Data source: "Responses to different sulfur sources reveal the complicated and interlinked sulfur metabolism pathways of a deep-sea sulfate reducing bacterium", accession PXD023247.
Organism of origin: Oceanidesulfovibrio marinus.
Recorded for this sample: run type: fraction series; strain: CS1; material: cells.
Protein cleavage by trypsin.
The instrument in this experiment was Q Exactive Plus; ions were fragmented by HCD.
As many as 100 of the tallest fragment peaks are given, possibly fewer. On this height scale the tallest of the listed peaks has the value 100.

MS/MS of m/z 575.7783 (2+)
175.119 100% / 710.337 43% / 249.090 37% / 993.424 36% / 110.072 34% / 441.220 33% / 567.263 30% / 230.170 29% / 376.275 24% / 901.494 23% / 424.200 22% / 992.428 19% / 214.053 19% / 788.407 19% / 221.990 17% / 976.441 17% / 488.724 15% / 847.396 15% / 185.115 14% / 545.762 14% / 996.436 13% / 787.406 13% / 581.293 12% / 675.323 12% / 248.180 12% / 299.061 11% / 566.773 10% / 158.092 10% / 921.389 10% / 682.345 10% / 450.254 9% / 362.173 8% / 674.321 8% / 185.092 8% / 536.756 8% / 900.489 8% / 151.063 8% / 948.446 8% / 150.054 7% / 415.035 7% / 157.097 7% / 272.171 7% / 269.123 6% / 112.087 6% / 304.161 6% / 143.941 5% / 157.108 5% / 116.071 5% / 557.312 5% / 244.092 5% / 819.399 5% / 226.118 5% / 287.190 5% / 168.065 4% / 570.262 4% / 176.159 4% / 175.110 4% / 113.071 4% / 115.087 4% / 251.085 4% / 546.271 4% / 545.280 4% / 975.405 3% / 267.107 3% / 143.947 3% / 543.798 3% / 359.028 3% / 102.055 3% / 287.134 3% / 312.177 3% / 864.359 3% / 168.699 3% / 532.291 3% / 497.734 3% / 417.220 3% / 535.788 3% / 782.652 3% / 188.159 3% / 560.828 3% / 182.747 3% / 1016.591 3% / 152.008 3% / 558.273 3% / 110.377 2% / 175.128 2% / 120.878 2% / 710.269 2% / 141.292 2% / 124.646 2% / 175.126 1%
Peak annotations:
| m/z | ion |
|---|---|
| 175.119 | y1 +R |
| 304.161 | y2 +E |
| 441.220 | y3 +H |
| 570.262 | y4 +E |
| 864.359 | y6 +YM |
| 287.190 | b1 +[TMT6plex]-G |
| 450.254 | b2 +Y |
| 581.293 | b3 +M |
| 710.337 | b4 +E |
| 847.396 | b5 +H |
| 424.200 | b5(2+) |
| 976.441 | b6 +E |
| 488.724 | b6(2+) |
| 157.108 | y1-18 |
| 158.092 | y1-17 |
| 287.134 | y2-17 |
| 682.345 | a4 |
| 819.399 | a5 |
| 948.446 | a6 |
| 566.773 | parent-18(2+) |
| 567.263 | parent-17(2+) |
| 102.055 | immonium E |
| 110.072 | immonium H |
| 112.087 | immonium R-17 |
| 230.170 | whole tag |
ID: [TMT6plex]-GYMEHER (confidence 99%)
PTMs: a TMT 6/10/11-plex tag on the N-terminus; Formula: C46[13C]4H76N13[15N]O15S; Monoisotopic mass: 1149.5440 Da; Mass error: -1.7 ppm; Matched intensity: 47%; Backbone bonds with an ion: 6 of 6; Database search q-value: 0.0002; Protein match: LemA family protein (DQK91_17730, A0A6P1ZCA9)